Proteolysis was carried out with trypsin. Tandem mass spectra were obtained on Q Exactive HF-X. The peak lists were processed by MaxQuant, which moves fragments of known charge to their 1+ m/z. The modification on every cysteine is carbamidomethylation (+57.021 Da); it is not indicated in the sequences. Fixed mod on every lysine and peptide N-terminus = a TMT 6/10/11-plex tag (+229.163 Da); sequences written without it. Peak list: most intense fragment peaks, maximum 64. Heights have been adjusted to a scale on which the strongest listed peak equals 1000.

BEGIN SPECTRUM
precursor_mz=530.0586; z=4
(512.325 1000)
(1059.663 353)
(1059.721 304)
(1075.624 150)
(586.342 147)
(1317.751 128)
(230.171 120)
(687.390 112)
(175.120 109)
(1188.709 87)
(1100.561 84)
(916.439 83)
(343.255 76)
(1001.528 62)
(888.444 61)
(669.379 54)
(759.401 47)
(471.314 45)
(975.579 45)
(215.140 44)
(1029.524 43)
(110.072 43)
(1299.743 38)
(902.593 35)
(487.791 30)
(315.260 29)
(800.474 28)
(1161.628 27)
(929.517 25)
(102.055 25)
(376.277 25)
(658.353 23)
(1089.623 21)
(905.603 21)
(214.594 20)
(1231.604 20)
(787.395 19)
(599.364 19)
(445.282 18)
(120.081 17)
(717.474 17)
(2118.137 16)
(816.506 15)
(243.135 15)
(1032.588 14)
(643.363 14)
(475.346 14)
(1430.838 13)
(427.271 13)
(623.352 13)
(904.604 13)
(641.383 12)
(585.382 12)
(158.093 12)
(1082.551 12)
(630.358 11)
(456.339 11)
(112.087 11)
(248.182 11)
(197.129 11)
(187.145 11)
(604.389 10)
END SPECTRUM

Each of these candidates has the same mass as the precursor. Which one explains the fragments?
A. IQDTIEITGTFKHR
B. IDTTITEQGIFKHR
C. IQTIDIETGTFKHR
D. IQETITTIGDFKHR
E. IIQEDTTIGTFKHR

Pick A, IQDTIEITGTFKHR. Totals of matched b and y ions: 13 for A, 3 for B, 8 for C, 4 for D and 7 for E.

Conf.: confident
Fragment ions:
y1	175.120
y4	816.506
y6^2	487.791
y7	1075.624
y8	1188.709
y9	1317.751
y10	1430.838
b1	343.255
b2	471.314
b3	586.342
b4	687.390
b5	800.474
b6	929.517
y1-NH3	158.093
y9-H2O	1299.743
b4-H2O	669.379
a1	315.260
imm E	102.055
imm H	110.072
imm R-NH3	112.087
imm F	120.081
cleaved tag	230.171